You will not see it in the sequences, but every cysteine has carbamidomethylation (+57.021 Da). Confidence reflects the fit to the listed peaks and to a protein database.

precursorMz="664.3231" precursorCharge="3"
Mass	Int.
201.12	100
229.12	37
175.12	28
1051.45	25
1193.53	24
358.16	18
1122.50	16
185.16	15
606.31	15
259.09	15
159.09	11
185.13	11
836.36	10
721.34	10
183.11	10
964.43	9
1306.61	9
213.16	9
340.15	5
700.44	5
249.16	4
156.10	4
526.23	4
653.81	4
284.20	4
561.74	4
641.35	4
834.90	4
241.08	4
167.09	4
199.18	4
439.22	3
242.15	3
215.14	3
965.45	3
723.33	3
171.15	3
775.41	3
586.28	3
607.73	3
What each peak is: 175.12 y1 +R, 606.31 y4 +FFH, 721.34 y5 +D, 836.36 y6 +D, 964.43 y7 +Q, 1051.45 y8 +S, 526.23 y8++, 1122.50 y9 +A, 561.74 y9++, 1193.53 y10 +A, 1306.61 y11 +L, 653.81 y11++, 229.12 b2 +DL, 358.16 b3 +E, 586.28 b5 +EV, 340.15 b3-H2O, 201.12 a2, 185.13 int(LA), 185.16 int(VL-CO), 213.16 int(VL), 241.08 int(EE-H2O), 259.09 int(EE), 284.20 int(VLA)
Interpretation: DLEEVVLAASQDDFFHR (99%)
Molecular formula: C88H131N23O30; Calculated monoisotopic mass: 1989.9432 Da; Precursor error: +2.1 ppm; Matched intensity: 84%; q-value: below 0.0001; Protein: Uncharacterized protein (VPS45, B5Y3H5); Residues: 254-270; Protein's organism: Phaeodactylum tricornutum; Precursor neutral mass: 1989.947 Da

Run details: Sample source (organism): Phaeodactylum tricornutum. Experimental condition: material: cells. Proteolysis: trypsin. Source instrument: Q Exactive Plus.